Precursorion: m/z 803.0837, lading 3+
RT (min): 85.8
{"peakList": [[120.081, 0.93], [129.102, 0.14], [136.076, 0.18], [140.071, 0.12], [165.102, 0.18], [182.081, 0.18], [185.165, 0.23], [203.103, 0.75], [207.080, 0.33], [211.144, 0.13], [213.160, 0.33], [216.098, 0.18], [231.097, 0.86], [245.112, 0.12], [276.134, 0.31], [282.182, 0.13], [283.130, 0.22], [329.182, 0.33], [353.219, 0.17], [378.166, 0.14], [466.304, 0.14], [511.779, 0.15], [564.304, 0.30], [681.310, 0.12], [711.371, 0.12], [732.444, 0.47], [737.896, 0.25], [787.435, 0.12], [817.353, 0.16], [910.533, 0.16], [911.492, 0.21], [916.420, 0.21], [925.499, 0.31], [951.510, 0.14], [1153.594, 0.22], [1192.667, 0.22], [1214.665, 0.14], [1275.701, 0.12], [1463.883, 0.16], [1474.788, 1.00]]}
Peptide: TEFQTNLVPYPRIHFPLATY
Match confidence: secure, 99%
PTMs: none
Formula: C115H167N27O30
Mass error: -3.3 ppm
Cleavages seen: 11 of 19
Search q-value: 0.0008
Neutral mass: 2406.229 Da
Annotated peaks: imm(F) 120.08 | imm(Y) 136.08 | y1 182.08 | internal LV-28 185.17 | a2 203.10 | internal PL 211.14 | internal LV 213.16 | internal TN 216.10 | b2 231.10 | internal FQ 276.13 | internal PLA 282.18 | y2 283.13 | internal TNL 329.18 | b3 378.17 | y5 564.30 | y6 711.37 | y12^2 737.90 | y13^2 787.44 | y16^2 951.51 | y19^2 1153.59 | y10 1214.67 | y12 1474.79

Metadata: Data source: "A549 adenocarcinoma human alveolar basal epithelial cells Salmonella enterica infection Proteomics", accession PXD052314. Species in the dataset: Escherichia coli and Homo sapiens. A549 cells infected with Salmonella enterica; MAPP proteasome-peptide isolation, proteasome pull-down and whole-cell extract; trypsin digestion for shotgun; label-free LC-MS/MS on Orbitrap Exploris 480. The workflow contained no protease digestion step. The peptide ions were fragmented by HCD; the mass spectrometer was Orbitrap Exploris 480.